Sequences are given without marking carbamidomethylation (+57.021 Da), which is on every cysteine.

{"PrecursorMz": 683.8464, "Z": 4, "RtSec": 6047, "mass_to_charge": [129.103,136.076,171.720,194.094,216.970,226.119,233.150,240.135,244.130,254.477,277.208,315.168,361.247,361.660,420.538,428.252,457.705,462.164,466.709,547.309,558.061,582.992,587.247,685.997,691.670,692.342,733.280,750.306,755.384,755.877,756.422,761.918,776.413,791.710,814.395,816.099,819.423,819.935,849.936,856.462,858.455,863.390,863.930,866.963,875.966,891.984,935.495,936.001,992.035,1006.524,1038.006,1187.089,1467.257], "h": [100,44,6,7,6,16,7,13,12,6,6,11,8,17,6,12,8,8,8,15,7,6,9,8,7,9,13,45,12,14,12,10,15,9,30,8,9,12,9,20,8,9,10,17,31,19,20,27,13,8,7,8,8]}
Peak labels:
| m/z | ion |
|---|---|
| 233.15 | y2 |
| 361.25 | y3 |
| 547.31 | y5 |
| 1006.52 | y9 |
| 756.42 | y13 2+ |
| 856.46 | y15 2+ |
| 891.98 | y16 2+ |
| 935.50 | y17 2+ |
| 992.04 | y18 2+ |
| 244.13 | b2 |
| 587.25 | b6 |
| 750.31 | b7 |
| 863.39 | b8 |
| 814.40 | b15 2+ |
| 863.93 | b16 2+ |
| 691.67 | b19 3+ |
| 858.46 | y8-NH3 |
| 226.12 | b2-H2O |
| 733.28 | b7-NH3 |
| 466.71 | b9-H2O 2+ |
| 315.17 | GEK internal |
| 428.25 | LGEK internal |
| 136.08 | Imm-Y |
| 936.00 | y17 2+ isotope |
Putative peptide: DKDGNGYISAAELRHVMTNLGEKLT - 0.98
Formula: C116H190N34O40S | Theoretical neutral mass: 2731.3599 Da | Explained intensity: 50% | Cleavages seen: 13 of 24 | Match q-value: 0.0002 | Precursor neutral mass: 2731.356 Da

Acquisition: Digestion was done with Asp-N. Acquired on Orbitrap Exploris 480 with HCD.